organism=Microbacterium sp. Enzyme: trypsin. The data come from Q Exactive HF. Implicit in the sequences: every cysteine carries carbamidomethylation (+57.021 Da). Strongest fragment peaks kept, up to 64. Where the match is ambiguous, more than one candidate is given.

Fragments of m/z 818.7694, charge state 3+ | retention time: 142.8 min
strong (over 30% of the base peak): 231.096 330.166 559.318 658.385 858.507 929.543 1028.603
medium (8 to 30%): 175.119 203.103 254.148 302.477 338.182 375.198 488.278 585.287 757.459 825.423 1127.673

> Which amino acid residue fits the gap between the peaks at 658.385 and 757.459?
A residue mass of 99.068, that of valine (V), matches the observed gap of 99.074.

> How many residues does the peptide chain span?
A total of 25 residues.

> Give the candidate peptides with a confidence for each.
TEVATTPAAEGPMAVVATVVALAER
Confidence: almost certain, 99%

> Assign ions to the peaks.
175.119 y1 | 375.198 y3 | 488.278 y4 | 559.318 y5 | 658.385 y6 | 757.459 y7 | 858.507 y8 | 929.543 y9 | 1028.603 y10 | 1127.673 y11 | 231.096 b2 | 330.166 b3 | 585.287 b6-H2O | 203.103 a2